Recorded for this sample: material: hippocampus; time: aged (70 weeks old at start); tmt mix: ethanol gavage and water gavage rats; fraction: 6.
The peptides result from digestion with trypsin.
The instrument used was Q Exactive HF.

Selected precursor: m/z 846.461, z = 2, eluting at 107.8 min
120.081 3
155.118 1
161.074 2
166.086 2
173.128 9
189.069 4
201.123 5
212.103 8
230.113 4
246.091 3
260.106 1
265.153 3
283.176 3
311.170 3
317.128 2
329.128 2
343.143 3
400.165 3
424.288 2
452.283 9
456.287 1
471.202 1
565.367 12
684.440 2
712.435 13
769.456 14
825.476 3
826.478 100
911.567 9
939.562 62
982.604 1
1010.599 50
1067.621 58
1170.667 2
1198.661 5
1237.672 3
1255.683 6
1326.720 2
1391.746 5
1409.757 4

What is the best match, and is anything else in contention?
(+304.21)-FLFGGLAGMGATVF
Match confidence: confident

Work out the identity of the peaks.
imm F 120.081 | int. GM-CO 161.074 | y(1) 166.086 | int. TV-CO 173.128 | int. GM 189.069 | int. TV 201.123 | int. GAT-H2O 212.103 | int. GAT 230.113 | int. GMG 246.091 | int. AGM 260.106 | y(2) 265.153 | int. AGMG 317.128 | a(1) 424.288 | b(1) 452.283 | b(2) 565.367 | a(3) 684.440 | b(3) 712.435 | b(4) 769.456 | b(5) 826.478 | a(6) 911.567 | b(6) 939.562 | a(7) 982.604 | b(7) 1010.599 | b(8) 1067.621 | a(9) 1170.667 | b(9) 1198.661 | b(10)-H2O 1237.672 | b(10) 1255.683 | b(11) 1326.720 | b(12)-H2O 1409.757

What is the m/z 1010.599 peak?
The signal at m/z 1010.599 is annotated b(7): the first 7 residues (FLFGGLA), charge 1+.